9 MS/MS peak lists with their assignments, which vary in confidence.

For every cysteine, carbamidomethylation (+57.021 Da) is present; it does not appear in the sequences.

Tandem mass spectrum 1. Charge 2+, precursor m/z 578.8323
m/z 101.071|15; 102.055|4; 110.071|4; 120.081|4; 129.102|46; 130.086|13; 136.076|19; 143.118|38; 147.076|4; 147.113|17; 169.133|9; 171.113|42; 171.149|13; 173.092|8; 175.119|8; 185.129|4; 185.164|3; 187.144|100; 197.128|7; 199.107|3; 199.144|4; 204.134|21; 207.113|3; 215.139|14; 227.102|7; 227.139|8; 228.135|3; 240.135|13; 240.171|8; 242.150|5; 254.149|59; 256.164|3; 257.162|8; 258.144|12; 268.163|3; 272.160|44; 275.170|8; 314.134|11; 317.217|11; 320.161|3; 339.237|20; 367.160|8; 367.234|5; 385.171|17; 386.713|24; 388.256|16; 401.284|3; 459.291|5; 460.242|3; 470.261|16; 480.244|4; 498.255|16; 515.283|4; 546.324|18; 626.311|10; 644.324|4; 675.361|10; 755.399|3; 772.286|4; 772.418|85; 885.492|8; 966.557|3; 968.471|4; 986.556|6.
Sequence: VATLPESALQK
Probability: 99%
Also possible: n/a
Precursor neutral mass: 1155.650 Da
Ion assignments:
147.11,y1
275.17,y2
388.26,y3
459.29,y4
546.32,y5
675.36,y6
772.42,y7
386.71,y7^2+
885.49,y8
986.56,y9
171.11,b2
272.16,b3
129.10,y1-H2O
130.09,y1-NH3
257.16,y2-H2O
258.14,y2-NH3
755.40,y7-NH3
254.15,b3-H2O
367.23,b4-H2O
143.12,a2
173.09,internal-AT
185.13,internal-AL
187.14,internal-TL-CO
197.13,internal-TL-H2O
199.11,internal-PE-CO
215.14,internal-TL
227.10,internal-PE
242.15,internal-LQ
314.13,internal-PES
385.17,internal-PESA
498.26,internal-PESAL
626.31,internal-PESALQ
101.07,imm. Q
102.06,imm. E

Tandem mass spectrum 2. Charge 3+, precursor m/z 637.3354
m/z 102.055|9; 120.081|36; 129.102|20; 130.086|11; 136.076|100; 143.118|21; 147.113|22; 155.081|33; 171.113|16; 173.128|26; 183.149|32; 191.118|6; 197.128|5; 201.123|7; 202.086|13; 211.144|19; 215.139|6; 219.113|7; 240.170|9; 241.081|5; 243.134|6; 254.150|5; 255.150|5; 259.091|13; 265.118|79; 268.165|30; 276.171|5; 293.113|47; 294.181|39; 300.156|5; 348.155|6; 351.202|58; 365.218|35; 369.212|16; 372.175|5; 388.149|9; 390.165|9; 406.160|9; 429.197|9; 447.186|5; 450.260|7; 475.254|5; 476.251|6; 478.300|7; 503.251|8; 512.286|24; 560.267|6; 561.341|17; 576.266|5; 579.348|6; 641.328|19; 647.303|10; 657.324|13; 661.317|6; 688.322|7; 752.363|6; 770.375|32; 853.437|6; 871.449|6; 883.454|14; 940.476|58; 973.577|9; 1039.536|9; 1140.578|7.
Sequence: YEPLPGLTVGLEEFAFK
Probability: 99%
Also possible: n/a
Precursor neutral mass: 1908.984 Da
Ion assignments:
147.11,y1
294.18,y2
365.22,y3
512.29,y4
641.33,y5
770.38,y6
883.45,y7
940.48,y8
1039.54,y9
293.11,b2
390.17,b3
503.25,b4
657.32,b6
871.45,b8
129.10,y1-H2O
130.09,y1-NH3
276.17,y2-H2O
752.36,y6-H2O
853.44,b8-H2O
265.12,a2
475.25,a4
143.12,internal-GL-CO
155.08,internal-PG
171.11,internal-GL
173.13,internal-TV-CO
183.15,internal-PL-CO
191.12,internal-FA-CO
197.13,internal-LT-H2O
201.12,internal-TV
211.14,internal-PL
215.14,internal-LT
219.11,internal-FA
241.08,internal-EE-H2O
243.13,internal-LE
259.09,internal-EE
268.17,internal-LPG
300.16,internal-GLE
348.16,internal-EFA
369.21,internal-PGLT
372.18,internal-LEE
388.15,internal-EEF-H2O
406.16,internal-EEF
429.20,internal-GLEE
478.30,internal-PLPGL
579.35,internal-PLPGLT
102.06,imm. E
120.08,imm. F
136.08,imm. Y

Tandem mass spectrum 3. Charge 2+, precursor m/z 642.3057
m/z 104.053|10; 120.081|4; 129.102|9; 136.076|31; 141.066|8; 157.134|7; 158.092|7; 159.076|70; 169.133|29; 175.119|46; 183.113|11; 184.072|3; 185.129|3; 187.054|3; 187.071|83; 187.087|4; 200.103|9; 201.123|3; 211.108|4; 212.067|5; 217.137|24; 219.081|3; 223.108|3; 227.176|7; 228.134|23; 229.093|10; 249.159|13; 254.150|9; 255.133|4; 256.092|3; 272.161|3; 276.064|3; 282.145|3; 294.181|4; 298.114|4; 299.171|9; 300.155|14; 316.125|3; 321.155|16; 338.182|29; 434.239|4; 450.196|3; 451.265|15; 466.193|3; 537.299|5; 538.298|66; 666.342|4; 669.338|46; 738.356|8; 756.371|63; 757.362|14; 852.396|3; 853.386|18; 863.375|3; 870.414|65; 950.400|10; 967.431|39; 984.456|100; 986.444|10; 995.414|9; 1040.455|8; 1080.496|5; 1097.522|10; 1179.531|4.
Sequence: DALNNSMSLYR
Probability: 99%
Also possible: n/a
Precursor neutral mass: 1282.597 Da
Ion assignments:
175.12,y1
338.18,y2
451.27,y3
538.30,y4
669.34,y5
756.37,y6
870.41,y7
984.46,y8
187.07,b2
300.16,b3
158.09,y1-NH3
321.16,y2-NH3
434.24,y3-NH3
738.36,y6-H2O
852.40,y7-H2O
853.39,y7-NH3
967.43,y8-NH3
282.15,b3-H2O
159.08,a2
272.16,a3
157.13,internal-AL-CO
183.11,internal-SL-H2O
185.13,internal-AL
201.12,internal-SL
219.08,internal-SM
228.13,internal-LN
229.09,internal-NN
298.11,internal-NNS-H2O
299.17,internal-ALN
316.13,internal-NNS
104.05,imm. M
136.08,imm. Y

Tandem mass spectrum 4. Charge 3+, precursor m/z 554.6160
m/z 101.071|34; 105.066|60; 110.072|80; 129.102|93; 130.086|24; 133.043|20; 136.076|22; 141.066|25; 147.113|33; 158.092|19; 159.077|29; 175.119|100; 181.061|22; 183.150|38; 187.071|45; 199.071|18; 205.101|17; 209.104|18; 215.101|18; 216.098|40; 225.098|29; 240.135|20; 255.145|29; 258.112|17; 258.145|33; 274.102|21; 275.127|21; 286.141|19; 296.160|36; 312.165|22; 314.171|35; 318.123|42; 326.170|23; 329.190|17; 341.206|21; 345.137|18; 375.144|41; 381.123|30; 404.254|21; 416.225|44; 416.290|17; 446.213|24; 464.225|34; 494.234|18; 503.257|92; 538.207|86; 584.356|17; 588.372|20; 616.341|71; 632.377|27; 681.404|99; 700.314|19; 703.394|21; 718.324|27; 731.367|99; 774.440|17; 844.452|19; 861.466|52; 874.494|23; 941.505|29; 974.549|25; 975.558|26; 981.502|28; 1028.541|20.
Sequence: SQSGEQALSADALKEK
Probability: 90%
Also possible: n/a
Precursor neutral mass: 1660.826 Da
Ion assignments:
147.11,y1
404.25,y3
588.37,y5
703.39,y6
774.44,y7
861.47,y8
974.55,y9
216.10,b2
129.10,y1-H2O
130.09,y1-NH3
258.15,y2-H2O
844.45,y8-NH3
199.07,b2-NH3
101.07,imm. Q
975.56,y9 13C

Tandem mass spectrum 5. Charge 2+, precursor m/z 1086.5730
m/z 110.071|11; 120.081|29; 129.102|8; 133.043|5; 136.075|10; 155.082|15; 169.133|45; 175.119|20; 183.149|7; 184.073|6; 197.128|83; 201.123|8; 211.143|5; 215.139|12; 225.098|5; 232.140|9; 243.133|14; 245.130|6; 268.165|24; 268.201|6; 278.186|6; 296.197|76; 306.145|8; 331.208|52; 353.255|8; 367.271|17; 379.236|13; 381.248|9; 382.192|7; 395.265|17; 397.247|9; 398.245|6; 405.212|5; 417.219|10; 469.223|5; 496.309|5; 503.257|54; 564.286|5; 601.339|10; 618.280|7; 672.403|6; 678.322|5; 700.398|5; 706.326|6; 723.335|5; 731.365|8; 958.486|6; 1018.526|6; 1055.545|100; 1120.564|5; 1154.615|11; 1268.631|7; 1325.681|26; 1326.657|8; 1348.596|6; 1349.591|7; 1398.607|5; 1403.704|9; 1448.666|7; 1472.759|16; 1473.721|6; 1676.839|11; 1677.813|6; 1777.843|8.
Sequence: VPVVTGFFGNVPGGLLDGDVGR
Probability: 99%
Also possible: n/a
Precursor neutral mass: 2171.131 Da
Ion assignments:
175.12,y1
232.14,y2
331.21,y3
503.26,y5
618.28,y6
731.37,y7
958.49,y10
1055.55,y11
1154.62,y12
1325.68,y14
1472.76,y15
1676.84,y17
197.13,b2
296.20,b3
395.27,b4
496.31,b5
700.40,b7
1018.53,b10
278.19,b3-H2O
169.13,a2
268.20,a3
367.27,a4
672.40,a7
155.08,internal-PG
201.12,internal-VT
306.15,internal-TGF
397.25,internal-PVVT
405.21,internal-VTGF
120.08,imm. F

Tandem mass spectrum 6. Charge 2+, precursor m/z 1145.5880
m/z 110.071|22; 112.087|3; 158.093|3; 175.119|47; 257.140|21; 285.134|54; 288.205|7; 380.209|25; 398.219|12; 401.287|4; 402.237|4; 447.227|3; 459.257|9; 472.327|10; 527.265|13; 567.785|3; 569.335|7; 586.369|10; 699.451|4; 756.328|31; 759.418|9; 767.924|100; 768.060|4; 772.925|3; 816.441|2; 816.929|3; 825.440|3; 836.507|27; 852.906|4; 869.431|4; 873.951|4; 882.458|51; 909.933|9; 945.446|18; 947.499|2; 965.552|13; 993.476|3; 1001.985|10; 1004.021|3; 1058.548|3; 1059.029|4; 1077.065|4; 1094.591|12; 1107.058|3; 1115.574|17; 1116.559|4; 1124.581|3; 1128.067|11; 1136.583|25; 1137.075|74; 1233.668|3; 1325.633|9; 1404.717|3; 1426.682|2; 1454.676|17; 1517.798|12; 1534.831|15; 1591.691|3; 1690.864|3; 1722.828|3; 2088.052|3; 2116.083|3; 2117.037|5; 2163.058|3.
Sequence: HFIEGGDLGNREEHINALIR
Probability: 99%
Also possible: n/a
Precursor neutral mass: 2289.161 Da
Ion assignments:
175.12,y1
288.21,y2
401.29,y3
472.33,y4
586.37,y5
699.45,y6
836.51,y7
965.55,y8
1094.59,y9
1534.83,y13
767.92,y13^2+
825.44,y14^2+
882.46,y16^2+
1077.07,y19^2+
285.13,b2
398.22,b3
527.27,b4
756.33,b7
869.43,b8
1325.63,b12
1454.68,b13
852.91,b15^2+
909.93,b16^2+
945.45,b17^2+
1001.99,b18^2+
2116.08,b19
1058.55,b19^2+
158.09,y1-NH3
569.34,y5-NH3
1233.67,y10-NH3
1404.72,y12-NH3
1517.80,y13-NH3
759.42,y13-NH3^2+
816.44,y14-H2O^2+
816.93,y14-NH3^2+
873.95,y16-NH3^2+
380.21,b3-H2O
993.48,b18-NH3^2+
257.14,a2
2088.05,a19
1136.58,precursor-H2O^2+
1137.08,precursor-NH3^2+
447.23,internal-FIEG
110.07,imm. H
112.09,imm. R-NH3

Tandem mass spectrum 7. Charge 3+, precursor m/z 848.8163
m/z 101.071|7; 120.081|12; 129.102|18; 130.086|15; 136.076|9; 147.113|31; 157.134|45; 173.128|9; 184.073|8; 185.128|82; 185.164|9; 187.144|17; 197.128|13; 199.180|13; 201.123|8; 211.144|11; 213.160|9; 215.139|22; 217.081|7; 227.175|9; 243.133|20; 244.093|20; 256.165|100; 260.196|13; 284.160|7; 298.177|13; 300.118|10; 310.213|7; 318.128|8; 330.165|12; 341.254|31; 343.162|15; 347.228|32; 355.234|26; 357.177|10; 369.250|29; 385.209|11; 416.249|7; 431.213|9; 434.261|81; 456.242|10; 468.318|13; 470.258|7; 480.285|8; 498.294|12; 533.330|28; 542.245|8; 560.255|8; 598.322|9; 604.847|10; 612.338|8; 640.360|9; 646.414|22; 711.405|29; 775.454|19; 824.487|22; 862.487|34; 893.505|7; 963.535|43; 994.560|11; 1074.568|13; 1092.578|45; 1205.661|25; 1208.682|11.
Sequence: IAAIVDQISTLTLLETSELVSSLK
Probability: 99%
Also possible: n/a
Precursor neutral mass: 2543.427 Da
Ion assignments:
147.11,y1
260.20,y2
347.23,y3
434.26,y4
533.33,y5
646.41,y6
775.45,y7
862.49,y8
963.54,y9
1092.58,y10
1205.66,y11
185.13,b2
256.17,b3
369.25,b4
468.32,b5
711.41,b7
824.49,b8
129.10,y1-H2O
130.09,y1-NH3
416.25,y4-H2O
1074.57,y10-H2O
893.51,b9-H2O
994.56,b10-H2O
1208.68,b12-H2O
157.13,a2
341.25,a4
173.13,internal-IS-CO
185.16,internal-IV-CO
187.14,internal-TL-CO
197.13,internal-TL-H2O
199.18,internal-LL-CO
201.12,internal-IS
213.16,internal-IV
215.14,internal-TL
217.08,internal-SE
227.18,internal-LL
243.13,internal-LE
244.09,internal-DQ
300.12,internal-ETS-H2O
318.13,internal-ETS
330.17,internal-SEL
343.16,internal-VDQ
355.23,internal-AAIV
357.18,internal-DQI
431.21,internal-LETS
456.24,internal-IVDQ
101.07,imm. Q

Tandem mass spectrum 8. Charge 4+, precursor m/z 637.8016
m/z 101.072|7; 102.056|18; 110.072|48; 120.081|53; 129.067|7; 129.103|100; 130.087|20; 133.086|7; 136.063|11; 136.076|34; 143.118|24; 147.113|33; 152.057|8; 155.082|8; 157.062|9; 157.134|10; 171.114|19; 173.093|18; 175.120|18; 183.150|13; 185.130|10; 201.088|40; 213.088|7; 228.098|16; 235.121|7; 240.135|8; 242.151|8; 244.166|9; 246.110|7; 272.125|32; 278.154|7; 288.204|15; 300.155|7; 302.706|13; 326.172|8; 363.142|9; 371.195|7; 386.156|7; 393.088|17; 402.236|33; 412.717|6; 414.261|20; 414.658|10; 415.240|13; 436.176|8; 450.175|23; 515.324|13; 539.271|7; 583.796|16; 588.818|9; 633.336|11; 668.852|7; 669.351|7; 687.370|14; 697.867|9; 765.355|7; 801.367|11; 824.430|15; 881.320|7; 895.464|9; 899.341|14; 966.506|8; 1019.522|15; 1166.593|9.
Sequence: EHHS(+79.97)TVGAIAEAVAEAAHGDLPGTK
Probability: 70%
Also possible: EHHST(+79.97)VGAIAEAVAEAAHGDLPGTK 30%
Same sequence; the site is what is uncertain.
Precursor neutral mass: 2547.177 Da
Ion assignments (top candidate):
147.11,y1
402.24,y4
515.32,y5
687.37,y7
824.43,y8
412.72,y8^2+
895.46,y9
966.51,y10
1166.59,y12
583.80,y12^2+
633.34,y13^2+
668.85,y14^2+
414.66,b7^2+
899.34,b8
450.18,b8^2+
801.37,b24^3+
129.10,y1-H2O
130.09,y1-NH3
669.35,y7-H2O
539.27,y11-H2O^2+
386.16,b3-H2O
881.32,b8-H2O
102.06,a1
242.15,internal-GAI
272.13,internal-AEA
300.16,internal-EAV
326.17,internal-DLP
371.20,internal-AEAV
110.07,imm. H

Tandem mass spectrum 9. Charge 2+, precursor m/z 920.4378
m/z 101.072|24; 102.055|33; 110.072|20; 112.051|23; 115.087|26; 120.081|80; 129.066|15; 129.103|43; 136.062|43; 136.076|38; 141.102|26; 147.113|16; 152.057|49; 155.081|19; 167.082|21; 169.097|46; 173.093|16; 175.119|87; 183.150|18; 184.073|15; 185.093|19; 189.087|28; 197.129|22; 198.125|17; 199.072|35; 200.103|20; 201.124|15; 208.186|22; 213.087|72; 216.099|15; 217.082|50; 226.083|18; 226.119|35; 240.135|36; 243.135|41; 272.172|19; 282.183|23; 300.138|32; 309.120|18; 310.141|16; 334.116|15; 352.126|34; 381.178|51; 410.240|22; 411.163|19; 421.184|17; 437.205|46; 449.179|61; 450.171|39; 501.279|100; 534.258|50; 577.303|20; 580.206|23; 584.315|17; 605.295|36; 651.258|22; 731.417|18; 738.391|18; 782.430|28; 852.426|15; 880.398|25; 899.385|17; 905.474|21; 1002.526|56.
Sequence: (-17.03)-QLPDPALQNPTT(+79.97)PTQR
Probability: 85%
Also possible: n/a
Precursor neutral mass: 1838.861 Da
Ion assignments:
175.12,y1
501.28,y4
880.40,y7
437.21,b4
534.26,b5
605.30,b6
584.32,y5-H3PO4
197.13,a2
577.30,a6
282.18,internal-PAL
310.14,internal-PDP
381.18,internal-PDPA
410.24,internal-PALQ
101.07,imm. Q

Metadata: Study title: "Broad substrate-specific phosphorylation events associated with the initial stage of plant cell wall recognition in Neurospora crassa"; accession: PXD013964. The origin of the sample is Neurospora crassa. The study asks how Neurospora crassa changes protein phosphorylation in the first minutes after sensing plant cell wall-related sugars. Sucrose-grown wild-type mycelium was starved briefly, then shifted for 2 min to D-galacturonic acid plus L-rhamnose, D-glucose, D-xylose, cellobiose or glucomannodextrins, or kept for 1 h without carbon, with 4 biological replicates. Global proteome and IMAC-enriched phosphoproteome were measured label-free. Enzyme: trypsin. Mass spectrometer: Q Exactive.